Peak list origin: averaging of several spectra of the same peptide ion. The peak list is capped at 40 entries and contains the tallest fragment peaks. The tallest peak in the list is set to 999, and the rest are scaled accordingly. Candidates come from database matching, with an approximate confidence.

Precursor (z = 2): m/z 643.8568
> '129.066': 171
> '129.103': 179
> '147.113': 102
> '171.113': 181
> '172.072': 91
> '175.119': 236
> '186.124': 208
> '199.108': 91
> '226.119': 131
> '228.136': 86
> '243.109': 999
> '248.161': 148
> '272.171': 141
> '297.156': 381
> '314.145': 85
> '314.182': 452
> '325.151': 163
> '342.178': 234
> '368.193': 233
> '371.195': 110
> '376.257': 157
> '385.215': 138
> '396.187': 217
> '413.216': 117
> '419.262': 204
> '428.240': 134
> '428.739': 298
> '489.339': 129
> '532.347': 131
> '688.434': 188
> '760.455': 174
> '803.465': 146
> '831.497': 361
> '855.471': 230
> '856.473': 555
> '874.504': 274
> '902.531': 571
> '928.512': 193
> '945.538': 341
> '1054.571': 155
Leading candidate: AGNVAADGVIK(carb)TK
Probability correct: 99%
Alternatives: -
Modified residues: carbamylation on K11 | Elemental formula: C54H95N17O19
Assigned peaks:
147.113	y1
248.161	y2
419.262	y3
532.347	y4
688.434	y6
803.465	y7
874.504	y8
945.538	y9
129.066	b2
243.109	b3
342.178	b4
413.216	b5
129.103	y1-H2O
928.512	y9-NH3
325.151	b4-NH3
396.187	b5-NH3
314.182	a4
385.215	a5
171.113	int. VA
172.072	int. GN

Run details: Sample from Escherichia coli. Ion dissociation was performed by HCD.